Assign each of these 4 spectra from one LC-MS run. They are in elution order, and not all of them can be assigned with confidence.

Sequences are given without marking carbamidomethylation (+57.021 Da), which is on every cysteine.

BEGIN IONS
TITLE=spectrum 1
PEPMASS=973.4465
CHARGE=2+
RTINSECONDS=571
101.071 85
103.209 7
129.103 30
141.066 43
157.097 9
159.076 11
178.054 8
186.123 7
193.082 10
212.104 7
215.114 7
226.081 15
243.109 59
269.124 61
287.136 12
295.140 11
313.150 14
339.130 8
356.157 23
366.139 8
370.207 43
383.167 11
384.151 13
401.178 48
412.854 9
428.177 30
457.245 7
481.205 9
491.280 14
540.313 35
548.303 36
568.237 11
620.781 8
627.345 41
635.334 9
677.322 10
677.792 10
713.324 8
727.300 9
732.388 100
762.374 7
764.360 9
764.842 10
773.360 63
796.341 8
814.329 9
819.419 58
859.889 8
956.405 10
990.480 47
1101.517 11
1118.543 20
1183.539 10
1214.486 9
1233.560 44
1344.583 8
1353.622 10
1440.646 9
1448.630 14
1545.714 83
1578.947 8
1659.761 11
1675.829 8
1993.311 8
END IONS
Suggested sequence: GTQNPSQDQGNSPSGKGISS, 0.50; alternatively GTQNPSQDQGNSPSGKGLSS, 0.50
I/L variants: identical fragment masses.
Peak assignments, assuming the first: {"imm(Q)": 101.071, "b2-H2O": 141.066, "b2": 159.076, "int. GK": 186.123, "y2": 193.082, "int. NP": 212.104, "int. QN-CO": 215.114, "int. QN": 243.109, "b3-H2O": 269.124, "b3": 287.136, "int. PSQ-H2O": 295.140, "int. PSQ": 313.150, "int. GNSP": 356.157, "int. PSGK": 370.207, "b4-H2O": 383.167, "b4-NH3": 384.151, "b4": 401.178, "int. PSQD": 428.177, "b5-NH3": 481.205, "y5": 491.280, "int. PSGKGI": 540.313, "y6": 548.303, "b6-NH3": 568.237, "y7": 635.334, "b7": 713.324, "y8": 732.388, "y16-H2O^2": 764.360, "y16-NH3^2": 764.842, "y16^2": 773.360, "y9": 819.419, "b9": 956.405, "y11": 990.480, "y12-NH3": 1101.517, "y12": 1118.543, "y13": 1233.560, "y16": 1545.714, "y17": 1659.761}

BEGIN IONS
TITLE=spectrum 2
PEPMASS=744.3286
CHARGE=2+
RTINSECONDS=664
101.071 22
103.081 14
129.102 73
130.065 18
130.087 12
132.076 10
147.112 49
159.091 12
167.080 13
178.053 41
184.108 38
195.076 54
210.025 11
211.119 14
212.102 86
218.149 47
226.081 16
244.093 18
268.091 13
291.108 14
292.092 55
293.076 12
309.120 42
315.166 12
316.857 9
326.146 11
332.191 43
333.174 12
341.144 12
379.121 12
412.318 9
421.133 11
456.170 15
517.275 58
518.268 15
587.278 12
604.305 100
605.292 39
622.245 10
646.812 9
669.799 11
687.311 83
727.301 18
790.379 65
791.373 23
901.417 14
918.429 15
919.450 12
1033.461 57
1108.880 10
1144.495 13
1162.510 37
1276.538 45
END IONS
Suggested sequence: NPNQ[Deamidated]DQWSGQNAK, 0.98
Error: -0.7 ppm
Protein's organism: Homo sapiens
Peak assignments: {"imm(Q)": 101.071, "y1-H2O": 129.102, "y1-NH3": 130.087, "y1": 147.112, "imm(W)": 159.091, "a2": 184.108, "b2-NH3": 195.076, "b2": 212.102, "y2": 218.149, "int. NQ[Deamidated]": 244.093, "b3-NH3": 309.120, "y3-NH3": 315.166, "b3": 326.146, "y3": 332.191, "int. PNQ[Deamidated]": 341.144, "int. PNQ[Deamidated]D": 456.170, "y5": 517.275, "y6-NH3": 587.278, "y6": 604.305, "y12^2": 687.311, "y7": 790.379, "y8-NH3": 901.417, "y8": 918.429, "y9": 1033.461, "y10-H2O": 1144.495, "y10": 1162.510, "y11": 1276.538}

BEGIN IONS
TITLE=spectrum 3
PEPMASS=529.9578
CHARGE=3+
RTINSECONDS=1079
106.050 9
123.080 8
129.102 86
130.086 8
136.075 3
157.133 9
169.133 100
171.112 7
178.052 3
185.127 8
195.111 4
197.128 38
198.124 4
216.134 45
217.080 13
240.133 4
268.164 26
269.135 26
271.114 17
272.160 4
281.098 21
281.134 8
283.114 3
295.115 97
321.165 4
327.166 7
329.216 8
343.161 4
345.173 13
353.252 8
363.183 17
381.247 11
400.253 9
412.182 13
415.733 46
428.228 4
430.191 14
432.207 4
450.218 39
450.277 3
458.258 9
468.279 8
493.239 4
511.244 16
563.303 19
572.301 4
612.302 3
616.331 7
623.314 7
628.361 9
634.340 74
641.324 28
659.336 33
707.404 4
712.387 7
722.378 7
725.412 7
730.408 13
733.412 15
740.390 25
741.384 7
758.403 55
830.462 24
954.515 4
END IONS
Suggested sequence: KTPSTGSVPVALSKES, 0.99
Error: +0.0 ppm
Protein's organism: Homo sapiens
Peak assignments: {"y1": 106.050, "y2-H2O": 217.080, "int. PVA": 268.164, "int. ALS": 272.160, "b7-H2O^2": 321.165, "int. LSK": 329.216, "int. PSTG": 343.161, "y3-H2O": 345.173, "y3": 363.183, "int. PVAL": 381.247, "int. ALSK": 400.253, "y8^2": 415.733, "b9^2": 428.228, "int. PSTGS": 430.191, "y4-H2O": 432.207, "y4": 450.218, "int. LSKE": 458.258, "int. PVALS": 468.279, "y5": 563.303, "b6": 572.301, "y6-H2O": 616.331, "y6": 634.340, "b7-H2O": 641.324, "b7": 659.336, "a8": 730.408, "y7": 733.412, "b8-H2O": 740.390, "b8-NH3": 741.384, "b8": 758.403, "y8": 830.462, "b10": 954.515}

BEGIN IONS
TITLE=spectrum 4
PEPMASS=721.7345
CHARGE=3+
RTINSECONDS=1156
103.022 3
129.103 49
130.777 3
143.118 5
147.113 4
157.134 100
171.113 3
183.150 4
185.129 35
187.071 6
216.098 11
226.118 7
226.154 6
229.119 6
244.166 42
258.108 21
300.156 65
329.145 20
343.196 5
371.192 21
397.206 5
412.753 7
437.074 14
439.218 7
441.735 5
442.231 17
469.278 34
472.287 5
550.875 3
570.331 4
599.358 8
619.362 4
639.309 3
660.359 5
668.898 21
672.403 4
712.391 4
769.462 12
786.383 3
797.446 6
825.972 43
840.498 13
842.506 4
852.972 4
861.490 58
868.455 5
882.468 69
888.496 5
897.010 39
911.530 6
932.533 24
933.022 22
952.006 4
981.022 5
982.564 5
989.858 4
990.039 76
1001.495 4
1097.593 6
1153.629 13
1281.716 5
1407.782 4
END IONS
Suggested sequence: ALDAAAGITRNVKPSQTPQPK, 0.99
Error: +0.4 ppm
Peak assignments: {"y1-H2O": 129.103, "int. GI-CO": 143.118, "y1": 147.113, "a2": 157.134, "int. GI": 171.113, "b2": 185.129, "int. DA": 187.071, "int. SQ": 216.098, "int. PQ": 226.118, "y2-H2O": 226.154, "int. LD": 229.119, "y2": 244.166, "int. DAA": 258.108, "b3": 300.156, "int. DAAA": 329.145, "a4": 343.196, "b4": 371.192, "y8^2": 441.735, "b5": 442.231, "y4": 469.278, "y5": 570.331, "int. PSQTPQ": 639.309, "y19^3": 660.359, "b16^2": 797.446, "y15^2": 825.972, "y16-NH3^2": 852.972, "y16^2": 861.490, "y8": 882.468, "y17-NH3^2": 888.496, "y17^2": 897.010, "y18^2": 932.533, "b19-NH3^2": 952.006, "y19-H2O^2": 981.022, "y19^2": 990.039, "b12": 1153.629, "b13": 1281.716}

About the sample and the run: Sample source (organism): Homo sapiens. Conditions of this sample: material: ejaculated spermatozoa. Fragmentation was done with HCD.